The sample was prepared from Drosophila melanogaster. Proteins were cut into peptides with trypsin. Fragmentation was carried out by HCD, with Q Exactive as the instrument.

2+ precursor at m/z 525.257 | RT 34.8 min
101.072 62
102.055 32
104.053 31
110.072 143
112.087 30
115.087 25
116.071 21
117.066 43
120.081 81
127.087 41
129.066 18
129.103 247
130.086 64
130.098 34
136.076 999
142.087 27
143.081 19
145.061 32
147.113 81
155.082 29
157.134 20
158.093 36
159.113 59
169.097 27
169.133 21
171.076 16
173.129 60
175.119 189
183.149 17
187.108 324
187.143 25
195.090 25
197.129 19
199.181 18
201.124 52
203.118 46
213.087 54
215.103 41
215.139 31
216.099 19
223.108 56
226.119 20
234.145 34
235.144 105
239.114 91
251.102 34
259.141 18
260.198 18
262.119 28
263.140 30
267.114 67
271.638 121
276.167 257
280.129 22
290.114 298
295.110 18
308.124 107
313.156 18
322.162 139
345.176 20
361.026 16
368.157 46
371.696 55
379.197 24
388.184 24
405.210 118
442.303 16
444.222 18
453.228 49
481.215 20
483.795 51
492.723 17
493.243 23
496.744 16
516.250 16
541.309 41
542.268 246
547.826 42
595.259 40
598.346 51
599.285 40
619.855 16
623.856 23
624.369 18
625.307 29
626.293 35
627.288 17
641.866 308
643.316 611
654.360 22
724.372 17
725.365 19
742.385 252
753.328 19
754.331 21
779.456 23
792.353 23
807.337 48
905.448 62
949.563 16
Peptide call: GSYVTHETR
Confidence: fairly high, 90%
Also possible: none
PTMs: none
Calculated monoisotopic mass: 1048.4938 Da
Share of listed intensity explained: 63%
Cleavages seen: 8 of 8
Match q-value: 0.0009
Precursor neutral mass: 1048.499 Da
Specificity: one end was not made by the enzyme
Residues whose order the peaks leave open: none
Annotated peaks: [(102.06, "imm(E)"), (110.07, "imm(H)"), (112.09, "imm(R-NH3)"), (117.07, "a2"), (136.08, "imm(Y)"), (145.06, "b2"), (158.09, "y1-NH3"), (173.13, "internal VT-CO"), (175.12, "y1"), (201.12, "internal VT"), (223.11, "internal SY-CO"), (235.14, "internal YV-CO"), (239.11, "internal TH"), (251.10, "internal SY"), (259.14, "y2-NH3"), (263.14, "internal YV"), (271.64, "y4^2"), (276.17, "y2"), (280.13, "a3"), (290.11, "b3-H2O"), (308.12, "b3"), (313.16, "y5-H2O^2"), (322.16, "y5^2"), (368.16, "internal THE"), (371.70, "y6^2"), (388.18, "y3-NH3"), (405.21, "y3"), (444.22, "y7-H2O^2"), (453.23, "y7^2"), (496.74, "y8^2"), (516.25, "precursor-H2O^2"), (542.27, "y4"), (625.31, "y5-H2O"), (626.29, "y5-NH3"), (627.29, "b6-H2O"), (643.32, "y5"), (724.37, "y6-H2O"), (725.37, "y6-NH3"), (742.39, "y6"), (905.45, "y7")]